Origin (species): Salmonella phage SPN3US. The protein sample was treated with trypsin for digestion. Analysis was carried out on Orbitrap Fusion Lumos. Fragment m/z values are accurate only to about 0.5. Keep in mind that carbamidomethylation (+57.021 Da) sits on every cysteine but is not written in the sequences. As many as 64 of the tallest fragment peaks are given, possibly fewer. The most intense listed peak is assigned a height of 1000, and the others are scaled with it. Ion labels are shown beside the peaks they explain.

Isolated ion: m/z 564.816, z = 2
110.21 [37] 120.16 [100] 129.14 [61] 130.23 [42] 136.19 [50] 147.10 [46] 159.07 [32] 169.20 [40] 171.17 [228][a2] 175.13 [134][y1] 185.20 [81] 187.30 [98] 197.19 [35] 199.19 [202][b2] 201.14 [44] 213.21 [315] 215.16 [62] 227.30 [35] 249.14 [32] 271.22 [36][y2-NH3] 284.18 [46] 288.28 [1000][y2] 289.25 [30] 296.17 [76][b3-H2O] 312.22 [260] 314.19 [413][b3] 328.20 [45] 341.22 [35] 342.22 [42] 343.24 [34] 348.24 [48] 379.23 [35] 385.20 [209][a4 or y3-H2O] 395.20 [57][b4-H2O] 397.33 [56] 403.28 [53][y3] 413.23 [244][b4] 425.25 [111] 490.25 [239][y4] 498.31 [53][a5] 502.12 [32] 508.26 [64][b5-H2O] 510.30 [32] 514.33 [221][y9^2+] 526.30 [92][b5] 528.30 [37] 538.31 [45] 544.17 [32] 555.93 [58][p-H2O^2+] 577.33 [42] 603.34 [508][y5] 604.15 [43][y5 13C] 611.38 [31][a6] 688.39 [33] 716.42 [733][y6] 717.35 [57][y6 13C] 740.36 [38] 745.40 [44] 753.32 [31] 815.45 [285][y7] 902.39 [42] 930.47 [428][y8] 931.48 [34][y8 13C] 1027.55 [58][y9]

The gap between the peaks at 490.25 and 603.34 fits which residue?
Gap: 113.09 | Match: leucine or isoleucine (L/I) | Residue mass: 113.08

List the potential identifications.
TPDVLLSDIR
Assignment confidence: 99%

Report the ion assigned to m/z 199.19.
The signal at m/z 199.19 is annotated b2: the first 2 residues (TP), charge 1+.

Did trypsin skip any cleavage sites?
No.

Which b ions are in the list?
b2, b3, b4 and b5.